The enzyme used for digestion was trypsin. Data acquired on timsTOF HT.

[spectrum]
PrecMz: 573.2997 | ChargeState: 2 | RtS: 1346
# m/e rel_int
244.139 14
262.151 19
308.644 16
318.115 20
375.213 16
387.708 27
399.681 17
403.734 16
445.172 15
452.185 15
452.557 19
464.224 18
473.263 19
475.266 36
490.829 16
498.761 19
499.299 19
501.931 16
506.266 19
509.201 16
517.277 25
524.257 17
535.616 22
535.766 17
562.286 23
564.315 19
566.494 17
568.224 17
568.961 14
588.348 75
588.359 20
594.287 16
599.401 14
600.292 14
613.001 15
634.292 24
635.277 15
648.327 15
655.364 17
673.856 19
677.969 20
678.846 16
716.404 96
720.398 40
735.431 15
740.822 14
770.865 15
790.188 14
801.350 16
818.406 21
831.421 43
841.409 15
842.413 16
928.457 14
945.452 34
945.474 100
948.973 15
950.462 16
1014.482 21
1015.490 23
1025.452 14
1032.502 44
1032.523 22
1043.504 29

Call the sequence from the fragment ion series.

The neutral mass is 1144.585 Da for the 2+ precursor at m/z 573.2997.

y ions, from the C-terminus, starting at water plus a proton (19.018):
y2 262.151: +243.133 = a gap that may be D + K, or R + S (this step gives no order)
y4 475.266: +213.115 = a gap that may be G + R, or N + V (this step gives no order)
y5 588.348: +113.082 = L/I
y6 716.404: +128.056 = Q
y7 831.421: +115.017 = tentatively D
y8 945.474: +114.053 = N
y9 1032.502: +87.028 = S
What remains between the final y ion and the whole peptide (MH+)? 113.09 = L/I

Together the steps give LSN[gap 115.017]QL[gap 213.115][gap 243.133], with each open stretch written as its mass. I and L are not distinguished.

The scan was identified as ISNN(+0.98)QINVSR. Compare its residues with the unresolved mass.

- N(+0.98): calculated 115.027, observed 115.017
- NV: calculated 213.111, observed 213.115
- SR: calculated 243.133, observed 243.133
Total: 1144.584 Da calculated, 1144.585 Da from the precursor.

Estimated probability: 95%
Fragment annotation: {"244.139": "y2-H2O", "262.151": "y2", "475.266": "y4", "588.348": "y5", "716.404": "y6", "831.421": "y7", "928.457": "y8-NH3", "945.474": "y8", "1014.482": "y9-H2O", "1015.490": "y9-NH3", "1032.502": "y9"}